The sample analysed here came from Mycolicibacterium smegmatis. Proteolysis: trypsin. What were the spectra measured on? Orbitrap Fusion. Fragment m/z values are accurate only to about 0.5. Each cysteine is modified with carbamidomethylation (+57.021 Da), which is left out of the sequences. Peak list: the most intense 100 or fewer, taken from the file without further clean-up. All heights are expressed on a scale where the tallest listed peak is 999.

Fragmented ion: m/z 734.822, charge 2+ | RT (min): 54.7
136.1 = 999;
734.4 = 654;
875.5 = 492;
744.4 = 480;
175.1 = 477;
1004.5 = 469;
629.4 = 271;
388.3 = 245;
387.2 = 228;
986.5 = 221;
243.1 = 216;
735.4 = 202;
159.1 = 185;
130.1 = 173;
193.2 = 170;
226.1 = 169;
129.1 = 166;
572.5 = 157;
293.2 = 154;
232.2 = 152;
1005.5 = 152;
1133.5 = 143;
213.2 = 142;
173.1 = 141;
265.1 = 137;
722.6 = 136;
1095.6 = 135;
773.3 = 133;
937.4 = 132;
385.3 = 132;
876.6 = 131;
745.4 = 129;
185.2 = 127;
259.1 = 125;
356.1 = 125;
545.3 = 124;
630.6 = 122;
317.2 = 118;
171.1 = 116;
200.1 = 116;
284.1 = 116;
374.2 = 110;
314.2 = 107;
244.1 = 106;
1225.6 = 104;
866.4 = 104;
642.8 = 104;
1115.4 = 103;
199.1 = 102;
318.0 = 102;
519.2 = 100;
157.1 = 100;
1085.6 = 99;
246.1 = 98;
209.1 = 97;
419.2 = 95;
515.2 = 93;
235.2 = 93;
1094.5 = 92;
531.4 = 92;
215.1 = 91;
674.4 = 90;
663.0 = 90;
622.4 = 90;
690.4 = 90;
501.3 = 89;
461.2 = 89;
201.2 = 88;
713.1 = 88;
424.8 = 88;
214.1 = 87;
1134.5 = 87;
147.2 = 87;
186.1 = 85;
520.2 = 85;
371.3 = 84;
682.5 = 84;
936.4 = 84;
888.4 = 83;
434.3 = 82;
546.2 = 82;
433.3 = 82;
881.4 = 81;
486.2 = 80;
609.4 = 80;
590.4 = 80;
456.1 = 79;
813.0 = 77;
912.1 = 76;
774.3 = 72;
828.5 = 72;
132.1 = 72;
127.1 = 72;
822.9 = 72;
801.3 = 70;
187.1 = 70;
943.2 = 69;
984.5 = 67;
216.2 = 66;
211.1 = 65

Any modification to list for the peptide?
No, none.

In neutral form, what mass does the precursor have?
M = (m/z − 1.00728) × 2 = 1467.629 Da.

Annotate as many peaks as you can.
Y immonium	136.1
y1-H2O	157.1
b2	173.1
y1	175.1
y2	246.1
y3	317.2
y4-NH3	371.3
y4	388.3
y5	501.3
y6	629.4
y6 M+1	630.6
y7	744.4
y7 M+1	745.4
y8	875.5
y8 M+1	876.6
y9-H2O	986.5
y9	1004.5
y9 M+1	1005.5
y10	1133.5
y10 M+1	1134.5

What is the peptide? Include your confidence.
GDYEEMDQLAAAR (prob. 99%)

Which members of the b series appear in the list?
b2.